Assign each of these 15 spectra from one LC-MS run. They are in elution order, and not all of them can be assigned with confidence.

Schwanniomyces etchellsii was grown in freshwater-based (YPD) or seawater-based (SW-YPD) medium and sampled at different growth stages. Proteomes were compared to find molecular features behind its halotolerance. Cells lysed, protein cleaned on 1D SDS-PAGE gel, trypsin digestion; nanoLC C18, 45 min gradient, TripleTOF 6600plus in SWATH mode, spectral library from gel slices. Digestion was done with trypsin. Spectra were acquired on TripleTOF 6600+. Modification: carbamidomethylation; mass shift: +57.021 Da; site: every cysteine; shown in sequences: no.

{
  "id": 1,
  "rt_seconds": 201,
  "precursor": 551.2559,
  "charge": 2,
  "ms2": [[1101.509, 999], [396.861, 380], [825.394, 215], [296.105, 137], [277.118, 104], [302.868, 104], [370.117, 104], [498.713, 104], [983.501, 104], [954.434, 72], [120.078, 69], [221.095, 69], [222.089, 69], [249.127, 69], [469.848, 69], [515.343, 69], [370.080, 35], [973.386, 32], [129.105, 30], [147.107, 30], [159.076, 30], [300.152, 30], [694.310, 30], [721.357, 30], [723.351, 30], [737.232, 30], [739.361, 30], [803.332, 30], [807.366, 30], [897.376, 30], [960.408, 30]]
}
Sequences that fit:
1. FESSKDSSSK (prob. 70%)
Measured neutral mass: 1100.497 Da
Marked peaks: precursor = 1101.509, y(8) = 825.394, b(2) = 277.118, y(9) = 954.434, imm. F = 120.078, a(2) = 249.127, b(6) = 694.310

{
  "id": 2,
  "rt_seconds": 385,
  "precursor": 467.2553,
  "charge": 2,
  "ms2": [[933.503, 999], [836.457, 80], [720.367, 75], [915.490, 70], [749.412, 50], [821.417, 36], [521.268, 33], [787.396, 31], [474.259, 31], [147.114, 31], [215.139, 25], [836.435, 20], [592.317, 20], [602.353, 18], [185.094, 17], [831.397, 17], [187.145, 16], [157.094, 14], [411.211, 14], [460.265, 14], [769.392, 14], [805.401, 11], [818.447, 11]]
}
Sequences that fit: unassigned
Measured neutral mass: 932.496 Da

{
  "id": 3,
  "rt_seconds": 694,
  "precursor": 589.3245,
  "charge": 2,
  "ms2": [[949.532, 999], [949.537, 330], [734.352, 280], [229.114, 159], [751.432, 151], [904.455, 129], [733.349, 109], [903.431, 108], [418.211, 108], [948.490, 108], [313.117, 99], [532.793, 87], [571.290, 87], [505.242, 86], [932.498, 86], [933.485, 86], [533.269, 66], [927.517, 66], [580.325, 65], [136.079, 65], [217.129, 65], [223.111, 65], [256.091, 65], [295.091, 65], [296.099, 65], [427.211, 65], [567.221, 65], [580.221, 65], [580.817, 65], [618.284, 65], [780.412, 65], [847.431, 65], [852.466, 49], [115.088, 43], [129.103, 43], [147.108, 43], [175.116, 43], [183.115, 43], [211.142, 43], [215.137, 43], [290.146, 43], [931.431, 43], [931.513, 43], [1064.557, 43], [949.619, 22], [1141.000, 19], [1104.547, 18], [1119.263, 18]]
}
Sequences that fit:
1. LDPTYAELKK (prob. 70%)
Measured neutral mass: 1176.634 Da
Marked peaks: y(8) = 949.537, b(2) = 229.114, y(6) = 751.432, b(8) = 903.431, y(9)(2+) = 532.793, y(8)-NH3 = 932.498, precursor-H2O(2+) = 580.325, b(4) = 427.211, precursor-NH3(2+) = 580.817, y(7) = 852.466, y(8)-H2O = 931.513, y(9) = 1064.557

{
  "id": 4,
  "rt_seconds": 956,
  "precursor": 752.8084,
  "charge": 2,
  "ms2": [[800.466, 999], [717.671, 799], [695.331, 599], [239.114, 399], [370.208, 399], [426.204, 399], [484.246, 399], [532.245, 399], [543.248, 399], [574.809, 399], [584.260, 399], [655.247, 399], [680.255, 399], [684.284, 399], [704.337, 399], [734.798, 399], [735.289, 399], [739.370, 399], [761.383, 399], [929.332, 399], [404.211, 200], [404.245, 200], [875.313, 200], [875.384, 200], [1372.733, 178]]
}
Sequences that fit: unassigned
Measured neutral mass: 1503.602 Da

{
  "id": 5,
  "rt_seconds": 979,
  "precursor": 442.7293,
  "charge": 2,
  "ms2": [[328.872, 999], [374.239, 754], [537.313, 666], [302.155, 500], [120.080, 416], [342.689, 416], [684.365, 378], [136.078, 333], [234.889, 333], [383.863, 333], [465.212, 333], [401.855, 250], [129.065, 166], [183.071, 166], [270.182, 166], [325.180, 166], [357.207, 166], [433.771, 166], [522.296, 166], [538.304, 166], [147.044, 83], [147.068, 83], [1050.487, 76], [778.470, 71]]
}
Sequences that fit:
1. EAFYNLK (prob. 55%)
Measured neutral mass: 883.444 Da
Marked peaks: y(3) = 374.239, y(4) = 537.313, imm. F = 120.080, y(5)(2+) = 342.689, y(5) = 684.365, imm. Y = 136.078, y(3)-NH3 = 357.207

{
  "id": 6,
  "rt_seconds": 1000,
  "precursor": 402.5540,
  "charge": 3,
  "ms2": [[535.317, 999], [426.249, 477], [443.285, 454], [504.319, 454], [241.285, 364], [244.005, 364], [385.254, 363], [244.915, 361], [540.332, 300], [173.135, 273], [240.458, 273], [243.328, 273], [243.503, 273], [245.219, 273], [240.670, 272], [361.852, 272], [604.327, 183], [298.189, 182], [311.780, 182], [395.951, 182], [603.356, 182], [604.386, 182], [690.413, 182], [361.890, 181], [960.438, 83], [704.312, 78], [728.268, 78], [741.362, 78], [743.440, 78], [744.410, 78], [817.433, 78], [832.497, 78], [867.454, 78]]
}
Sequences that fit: no confident match
Measured neutral mass: 1204.640 Da

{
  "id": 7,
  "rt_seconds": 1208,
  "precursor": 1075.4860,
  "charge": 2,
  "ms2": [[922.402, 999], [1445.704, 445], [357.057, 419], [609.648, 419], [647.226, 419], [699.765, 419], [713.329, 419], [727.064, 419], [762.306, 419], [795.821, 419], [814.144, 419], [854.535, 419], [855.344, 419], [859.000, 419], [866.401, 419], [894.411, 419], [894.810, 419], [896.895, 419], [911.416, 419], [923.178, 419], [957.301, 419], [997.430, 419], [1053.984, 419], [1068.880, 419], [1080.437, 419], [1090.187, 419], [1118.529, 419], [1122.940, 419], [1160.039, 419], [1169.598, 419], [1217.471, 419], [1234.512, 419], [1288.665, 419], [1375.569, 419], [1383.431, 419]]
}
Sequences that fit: unknown
Measured neutral mass: 2148.957 Da

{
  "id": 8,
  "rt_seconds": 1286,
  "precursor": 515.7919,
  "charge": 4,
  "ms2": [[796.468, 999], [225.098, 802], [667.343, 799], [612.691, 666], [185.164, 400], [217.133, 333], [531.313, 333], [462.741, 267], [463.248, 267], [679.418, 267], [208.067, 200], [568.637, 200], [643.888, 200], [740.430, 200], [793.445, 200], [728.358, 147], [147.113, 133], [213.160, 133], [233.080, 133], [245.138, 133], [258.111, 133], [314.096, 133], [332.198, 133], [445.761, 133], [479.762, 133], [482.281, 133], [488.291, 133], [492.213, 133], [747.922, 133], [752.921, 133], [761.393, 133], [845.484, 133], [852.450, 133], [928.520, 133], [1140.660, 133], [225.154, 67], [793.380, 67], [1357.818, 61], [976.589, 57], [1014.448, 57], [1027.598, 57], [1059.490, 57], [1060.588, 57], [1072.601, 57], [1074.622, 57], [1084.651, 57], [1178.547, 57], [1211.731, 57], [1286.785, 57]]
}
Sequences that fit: no confident match
Measured neutral mass: 2059.138 Da

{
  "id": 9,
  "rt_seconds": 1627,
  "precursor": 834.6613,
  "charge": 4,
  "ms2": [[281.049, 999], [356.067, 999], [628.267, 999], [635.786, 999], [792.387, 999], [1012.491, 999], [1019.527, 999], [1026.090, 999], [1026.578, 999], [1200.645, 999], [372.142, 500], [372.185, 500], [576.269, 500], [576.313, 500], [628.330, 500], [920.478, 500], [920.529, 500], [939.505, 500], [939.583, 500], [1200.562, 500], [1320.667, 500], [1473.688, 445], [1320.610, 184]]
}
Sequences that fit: no peptide assigned
Measured neutral mass: 3334.616 Da

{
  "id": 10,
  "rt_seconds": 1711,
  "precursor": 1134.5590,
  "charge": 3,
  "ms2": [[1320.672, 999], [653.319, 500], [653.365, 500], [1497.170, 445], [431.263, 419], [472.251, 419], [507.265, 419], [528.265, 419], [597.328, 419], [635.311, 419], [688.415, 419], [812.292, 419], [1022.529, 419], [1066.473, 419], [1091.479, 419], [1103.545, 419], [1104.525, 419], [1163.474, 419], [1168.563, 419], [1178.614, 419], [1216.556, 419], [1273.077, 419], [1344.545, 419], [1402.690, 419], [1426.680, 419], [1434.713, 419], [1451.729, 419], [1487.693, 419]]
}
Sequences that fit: unknown
Measured neutral mass: 3400.655 Da

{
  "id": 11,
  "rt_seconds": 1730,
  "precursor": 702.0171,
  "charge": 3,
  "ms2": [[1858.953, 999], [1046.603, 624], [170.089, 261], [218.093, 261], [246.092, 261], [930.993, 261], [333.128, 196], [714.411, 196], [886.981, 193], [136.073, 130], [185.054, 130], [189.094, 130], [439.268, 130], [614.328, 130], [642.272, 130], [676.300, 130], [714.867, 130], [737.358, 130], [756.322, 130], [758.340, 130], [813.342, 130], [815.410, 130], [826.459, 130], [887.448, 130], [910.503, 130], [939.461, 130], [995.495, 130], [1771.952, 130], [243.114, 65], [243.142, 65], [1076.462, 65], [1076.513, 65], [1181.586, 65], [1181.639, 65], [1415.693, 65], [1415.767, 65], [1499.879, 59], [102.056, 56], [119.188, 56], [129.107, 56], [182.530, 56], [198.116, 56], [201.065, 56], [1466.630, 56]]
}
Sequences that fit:
1. NMSADSAIMHPSQFVISLR (prob. 50%)
Measured neutral mass: 2103.029 Da
Marked peaks: y(17) = 1858.953, y(9) = 1046.603, b(2) = 246.092, y(18)(2+) = 995.495

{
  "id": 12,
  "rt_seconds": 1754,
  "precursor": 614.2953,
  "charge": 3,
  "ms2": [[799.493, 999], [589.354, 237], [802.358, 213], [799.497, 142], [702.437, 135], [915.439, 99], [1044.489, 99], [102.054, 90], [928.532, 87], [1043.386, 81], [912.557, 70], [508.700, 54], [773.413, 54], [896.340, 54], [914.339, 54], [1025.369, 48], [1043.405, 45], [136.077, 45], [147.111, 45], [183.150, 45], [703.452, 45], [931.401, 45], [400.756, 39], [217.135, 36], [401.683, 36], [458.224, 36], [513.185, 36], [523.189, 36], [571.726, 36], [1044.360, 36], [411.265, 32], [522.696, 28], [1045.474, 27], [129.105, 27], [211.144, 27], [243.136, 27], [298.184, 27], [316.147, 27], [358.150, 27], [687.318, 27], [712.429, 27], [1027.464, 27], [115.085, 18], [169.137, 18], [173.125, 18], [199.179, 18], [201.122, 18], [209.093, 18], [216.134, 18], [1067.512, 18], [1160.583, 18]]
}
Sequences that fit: unidentified
Measured neutral mass: 1839.864 Da

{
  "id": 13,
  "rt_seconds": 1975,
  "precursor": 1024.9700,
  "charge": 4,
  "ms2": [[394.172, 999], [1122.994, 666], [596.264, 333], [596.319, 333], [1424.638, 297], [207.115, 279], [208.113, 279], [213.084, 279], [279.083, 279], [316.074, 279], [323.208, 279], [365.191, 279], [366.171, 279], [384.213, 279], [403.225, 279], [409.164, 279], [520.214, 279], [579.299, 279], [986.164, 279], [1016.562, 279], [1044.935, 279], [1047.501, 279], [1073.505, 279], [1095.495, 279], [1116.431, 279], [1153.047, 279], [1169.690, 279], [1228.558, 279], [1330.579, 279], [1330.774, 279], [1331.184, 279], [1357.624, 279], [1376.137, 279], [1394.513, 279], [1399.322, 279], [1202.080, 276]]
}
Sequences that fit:
1. YAPTDIKEEVDYEELGGSLGDLKEDTLENYDMMASR (prob. 60%)
Measured neutral mass: 4095.851 Da
Marked peaks: y(20)(2+) = 1122.994, b(12) = 1424.638, y(9) = 1116.431

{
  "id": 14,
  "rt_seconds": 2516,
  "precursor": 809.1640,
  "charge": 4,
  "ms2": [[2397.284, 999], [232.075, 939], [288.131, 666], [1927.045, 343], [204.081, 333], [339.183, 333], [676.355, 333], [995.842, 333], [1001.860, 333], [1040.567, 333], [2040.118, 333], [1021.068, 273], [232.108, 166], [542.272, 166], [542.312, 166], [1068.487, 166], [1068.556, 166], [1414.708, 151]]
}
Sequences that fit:
1. ACFGSTNVDEIILEILDKGEIQLNEKER (prob. 60%)
Measured neutral mass: 3232.627 Da
Marked peaks: y(20) = 2397.284, b(2) = 232.075, y(16) = 1927.045, a(2) = 204.081, y(17) = 2040.118

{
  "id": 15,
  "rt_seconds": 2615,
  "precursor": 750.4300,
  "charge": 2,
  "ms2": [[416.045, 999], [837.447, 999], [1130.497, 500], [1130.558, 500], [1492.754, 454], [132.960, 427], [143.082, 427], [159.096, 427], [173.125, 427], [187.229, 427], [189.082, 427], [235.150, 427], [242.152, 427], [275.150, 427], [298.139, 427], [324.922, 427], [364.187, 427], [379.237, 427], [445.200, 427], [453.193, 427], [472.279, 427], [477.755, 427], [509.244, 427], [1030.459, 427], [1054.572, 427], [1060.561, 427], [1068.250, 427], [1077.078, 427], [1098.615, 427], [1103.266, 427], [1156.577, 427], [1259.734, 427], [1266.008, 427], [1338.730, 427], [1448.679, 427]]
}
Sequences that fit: unidentified
Measured neutral mass: 1498.845 Da